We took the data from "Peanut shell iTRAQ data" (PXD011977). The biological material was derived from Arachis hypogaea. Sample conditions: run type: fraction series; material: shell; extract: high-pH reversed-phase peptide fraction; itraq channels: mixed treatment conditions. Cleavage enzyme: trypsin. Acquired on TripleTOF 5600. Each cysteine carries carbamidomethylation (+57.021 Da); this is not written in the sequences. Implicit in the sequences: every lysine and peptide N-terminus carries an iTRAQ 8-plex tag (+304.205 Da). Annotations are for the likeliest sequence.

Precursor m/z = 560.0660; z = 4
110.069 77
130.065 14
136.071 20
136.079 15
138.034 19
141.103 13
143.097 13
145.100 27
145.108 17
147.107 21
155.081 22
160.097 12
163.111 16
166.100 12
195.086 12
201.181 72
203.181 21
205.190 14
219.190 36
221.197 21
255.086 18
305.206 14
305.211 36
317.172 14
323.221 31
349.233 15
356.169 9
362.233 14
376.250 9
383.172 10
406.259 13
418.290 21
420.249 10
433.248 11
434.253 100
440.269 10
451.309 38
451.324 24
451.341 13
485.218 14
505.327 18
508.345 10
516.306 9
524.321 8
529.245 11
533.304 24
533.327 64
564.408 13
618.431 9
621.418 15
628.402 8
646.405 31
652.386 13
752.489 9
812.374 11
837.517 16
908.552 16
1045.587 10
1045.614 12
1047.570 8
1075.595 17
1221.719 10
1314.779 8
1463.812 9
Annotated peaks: y1 = 451.324; y2 = 564.408; y3 = 621.418; y5 = 837.517; y6 = 908.552; y11 = 1463.812; b1 = 434.253; b2 = 533.327; b3 = 646.405; b7 = 1045.587; b3-H2O = 628.402; a1 = 406.259; a2 = 505.327; int AEFH = 485.218; imm H = 110.069
Peptide: EVLQAAEFHAESGLK
Certainty: secure
Lower-ranked matches: nothing close
Elemental formula: C86[13C]14H161N25[15N]2O30
Precursor error: +1.6 ppm
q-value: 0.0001
Protein: MPN domain-containing protein (Ahy_A06g026943, A0A445CM59)
Location: 233-247
Neutral mass: 2236.235 Da
Stretches of unproven order: A5-E7, F8-H9, E11-S12